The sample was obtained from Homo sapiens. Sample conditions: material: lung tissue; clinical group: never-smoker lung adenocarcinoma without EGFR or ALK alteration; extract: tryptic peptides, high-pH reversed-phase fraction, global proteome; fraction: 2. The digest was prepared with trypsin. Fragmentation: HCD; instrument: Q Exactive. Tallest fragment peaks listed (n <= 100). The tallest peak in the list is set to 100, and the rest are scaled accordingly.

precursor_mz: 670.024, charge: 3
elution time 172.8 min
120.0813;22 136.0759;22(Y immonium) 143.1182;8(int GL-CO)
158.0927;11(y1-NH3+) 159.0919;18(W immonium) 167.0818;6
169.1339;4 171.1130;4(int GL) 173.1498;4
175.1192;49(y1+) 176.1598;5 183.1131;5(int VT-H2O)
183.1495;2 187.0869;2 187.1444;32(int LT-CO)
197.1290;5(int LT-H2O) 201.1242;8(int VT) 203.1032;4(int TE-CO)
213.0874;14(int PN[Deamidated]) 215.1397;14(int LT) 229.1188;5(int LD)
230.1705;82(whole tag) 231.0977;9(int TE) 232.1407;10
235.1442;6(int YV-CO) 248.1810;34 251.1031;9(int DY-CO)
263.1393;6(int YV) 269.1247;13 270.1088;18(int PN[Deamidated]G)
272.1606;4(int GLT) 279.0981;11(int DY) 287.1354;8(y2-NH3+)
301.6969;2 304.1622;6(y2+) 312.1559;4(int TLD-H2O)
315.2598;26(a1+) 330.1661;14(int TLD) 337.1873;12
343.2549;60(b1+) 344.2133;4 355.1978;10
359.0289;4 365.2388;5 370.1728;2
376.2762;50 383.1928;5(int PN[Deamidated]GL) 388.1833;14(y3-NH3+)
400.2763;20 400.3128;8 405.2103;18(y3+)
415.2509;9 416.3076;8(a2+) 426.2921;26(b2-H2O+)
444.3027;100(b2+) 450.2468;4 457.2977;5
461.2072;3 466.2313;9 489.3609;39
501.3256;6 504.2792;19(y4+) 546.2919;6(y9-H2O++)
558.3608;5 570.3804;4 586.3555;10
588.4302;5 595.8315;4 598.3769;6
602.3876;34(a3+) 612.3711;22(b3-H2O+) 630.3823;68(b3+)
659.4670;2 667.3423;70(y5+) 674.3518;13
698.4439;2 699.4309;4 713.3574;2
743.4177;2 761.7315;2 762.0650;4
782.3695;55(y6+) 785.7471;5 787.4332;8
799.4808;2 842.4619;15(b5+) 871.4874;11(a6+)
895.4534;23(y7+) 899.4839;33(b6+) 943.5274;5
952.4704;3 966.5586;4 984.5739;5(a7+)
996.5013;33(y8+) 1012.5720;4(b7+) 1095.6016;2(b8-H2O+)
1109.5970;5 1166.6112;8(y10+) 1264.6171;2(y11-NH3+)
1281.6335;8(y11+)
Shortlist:
1. [TMT6plex]-ITWPN[Deamidated]GLTLDYVTER [99%]
Theoretical neutral mass: 2007.0516 Da
Backbone bonds with an ion: 14 of 14
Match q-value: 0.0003
Species: Homo sapiens
Precursor neutral mass: 2007.050 Da